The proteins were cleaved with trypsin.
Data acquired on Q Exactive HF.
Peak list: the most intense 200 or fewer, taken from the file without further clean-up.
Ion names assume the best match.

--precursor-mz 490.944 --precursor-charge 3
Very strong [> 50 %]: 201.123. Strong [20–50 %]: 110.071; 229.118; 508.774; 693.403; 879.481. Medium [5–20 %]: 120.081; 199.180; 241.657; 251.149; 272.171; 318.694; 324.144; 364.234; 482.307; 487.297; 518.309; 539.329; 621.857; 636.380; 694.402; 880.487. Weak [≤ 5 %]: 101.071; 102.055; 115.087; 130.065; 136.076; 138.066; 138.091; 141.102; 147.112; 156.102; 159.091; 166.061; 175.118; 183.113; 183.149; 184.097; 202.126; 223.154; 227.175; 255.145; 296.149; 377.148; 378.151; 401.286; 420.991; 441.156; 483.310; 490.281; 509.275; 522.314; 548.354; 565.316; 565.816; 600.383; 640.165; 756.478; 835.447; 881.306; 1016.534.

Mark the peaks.
175.118 is y(1) +R | 272.171 is y(2) +P | 482.307 is y(4) +PL | 241.657 is y(4)²⁺ | 539.329 is y(5) +G | 636.380 is y(6) +P | 318.694 is y(6)²⁺ | 693.403 is y(7) +G | 879.481 is y(8) +W | 1016.534 is y(9) +H | 508.774 is y(9)²⁺ | 565.316 is y(10)²⁺ +L | 621.857 is y(11)²⁺ +L | 229.118 is b(2) +DL | 835.447 is b(7) | 255.145 is y(2)-NH3 | 201.123 is a(2) | 199.180 is internal LL-CO | 223.154 is internal LH-CO | 227.175 is internal LL | 251.149 is internal LH | 296.149 is internal HW-CO | 324.144 is internal HW | 364.234 is internal LLH | 110.071 is H immonium | 159.091 is W immonium | 202.126 is a(2)+i | 483.310 is y(4)+i | 509.275 is y(9)²⁺+i | 565.816 is y(10)²⁺+i | 694.402 is y(7)+i | 880.487 is y(8)+i

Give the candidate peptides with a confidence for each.
#1 DLLLHWGPGPLPR [0.99]